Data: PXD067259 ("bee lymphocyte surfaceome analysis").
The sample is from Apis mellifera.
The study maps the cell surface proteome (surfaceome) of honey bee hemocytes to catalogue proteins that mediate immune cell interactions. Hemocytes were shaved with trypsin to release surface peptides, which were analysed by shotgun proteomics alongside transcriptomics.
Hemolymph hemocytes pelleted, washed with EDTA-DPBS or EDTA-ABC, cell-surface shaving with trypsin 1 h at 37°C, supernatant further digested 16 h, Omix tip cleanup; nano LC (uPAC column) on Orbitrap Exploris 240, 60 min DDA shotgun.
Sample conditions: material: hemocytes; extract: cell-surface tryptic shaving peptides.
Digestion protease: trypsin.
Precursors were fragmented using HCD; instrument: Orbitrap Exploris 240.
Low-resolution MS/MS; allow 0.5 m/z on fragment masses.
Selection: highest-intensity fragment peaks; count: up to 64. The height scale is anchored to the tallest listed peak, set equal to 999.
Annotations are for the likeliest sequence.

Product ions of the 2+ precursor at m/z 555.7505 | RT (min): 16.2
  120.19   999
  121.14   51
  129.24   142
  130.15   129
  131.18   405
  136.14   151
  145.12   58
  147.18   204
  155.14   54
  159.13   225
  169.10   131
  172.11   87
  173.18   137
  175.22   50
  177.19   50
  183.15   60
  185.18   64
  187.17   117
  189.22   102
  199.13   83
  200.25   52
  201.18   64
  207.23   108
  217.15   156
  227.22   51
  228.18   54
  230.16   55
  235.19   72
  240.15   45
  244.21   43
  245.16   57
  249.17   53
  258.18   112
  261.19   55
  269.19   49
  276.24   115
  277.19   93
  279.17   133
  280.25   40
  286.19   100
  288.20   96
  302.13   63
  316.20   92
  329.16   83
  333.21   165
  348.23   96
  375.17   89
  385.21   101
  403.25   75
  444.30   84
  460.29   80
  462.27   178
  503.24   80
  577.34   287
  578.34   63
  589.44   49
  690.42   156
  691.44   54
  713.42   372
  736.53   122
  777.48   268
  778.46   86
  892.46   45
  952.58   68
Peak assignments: y1 147.18, y2 276.24, y3 333.21, y4 462.27, y5 577.34, y6 690.42, y7 777.48, b2 187.17, y1-H2O 129.24, y2-H2O 258.18, y4-H2O 444.30, b2-H2O 169.10, b4-H2O 403.25, a2 159.13, b3-H2O or y3-NH3 316.20, imm(F) 120.19, y5+i 578.34, y6+i 691.44
Match: EGFSLDEGEK
ID confidence: very strong
Other possibilities: n/a
Modifications: none | Molecular formula: C47H71N11O20 | Backbone bonds with an ion: 8 of 9 | Protein: Heat shock protein 83 (412150, A0A7M7R608) | Protein positions: 599-608 | Neutral mass: 1109.486 Da | Order taken from the database: E1-G2